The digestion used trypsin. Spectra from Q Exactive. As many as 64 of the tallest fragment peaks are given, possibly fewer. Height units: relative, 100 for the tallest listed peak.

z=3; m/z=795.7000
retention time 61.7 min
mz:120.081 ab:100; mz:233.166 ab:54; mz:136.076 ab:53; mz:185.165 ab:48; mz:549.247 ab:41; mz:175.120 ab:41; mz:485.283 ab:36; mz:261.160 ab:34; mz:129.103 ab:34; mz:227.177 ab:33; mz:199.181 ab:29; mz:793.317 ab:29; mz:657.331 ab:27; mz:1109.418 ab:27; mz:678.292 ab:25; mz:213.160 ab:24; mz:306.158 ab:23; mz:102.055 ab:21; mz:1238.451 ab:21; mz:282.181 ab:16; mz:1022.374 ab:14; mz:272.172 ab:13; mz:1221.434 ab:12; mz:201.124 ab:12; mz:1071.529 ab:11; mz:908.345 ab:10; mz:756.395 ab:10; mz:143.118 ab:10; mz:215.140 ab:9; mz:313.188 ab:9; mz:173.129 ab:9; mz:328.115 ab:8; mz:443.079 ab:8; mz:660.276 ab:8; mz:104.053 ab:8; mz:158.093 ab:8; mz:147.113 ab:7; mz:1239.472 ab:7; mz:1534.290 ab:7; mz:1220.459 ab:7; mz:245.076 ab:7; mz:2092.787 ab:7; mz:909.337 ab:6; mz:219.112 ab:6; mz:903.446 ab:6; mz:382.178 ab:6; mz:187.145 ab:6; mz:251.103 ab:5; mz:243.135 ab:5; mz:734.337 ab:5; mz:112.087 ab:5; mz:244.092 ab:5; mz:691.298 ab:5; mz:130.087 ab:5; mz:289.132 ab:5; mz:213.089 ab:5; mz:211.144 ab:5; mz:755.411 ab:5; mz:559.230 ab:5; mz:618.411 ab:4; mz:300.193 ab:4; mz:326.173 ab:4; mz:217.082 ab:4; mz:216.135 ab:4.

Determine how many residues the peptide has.
21 residues long.

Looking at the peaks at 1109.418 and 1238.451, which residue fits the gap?
Difference 129.033, in line with glutamate (E) (residue mass 129.043).

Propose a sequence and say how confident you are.
LVSLYDETLIESNDDEGGEMR (confidence 0.99)

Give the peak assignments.
175.120 (y1), 306.158 (y2), 549.247 (y5), 678.292 (y6), 793.317 (y7), 908.345 (y8), 1109.418 (y10), 1238.451 (y11), 213.160 (b2), 300.193 (b3), 158.093 (y1-NH3), 289.132 (y2-NH3), 660.276 (y6-H2O), 1220.459 (y11-H2O), 1221.434 (y11-NH3), 282.181 (b3-H2O), 903.446 (b8-H2O), 185.165 (a2), 173.129 (int SL-CO), 187.145 (int TL-CO), 199.181 (int LI-CO), 201.124 (int SL), 215.140 (int TL), 217.082 (int ES), 227.177 (int LI), 243.135 (int IE), 244.092 (int EGG), 245.076 (int DE), 102.055 (imm E), 104.053 (imm M), 112.087 (imm R-NH3), 136.076 (imm Y)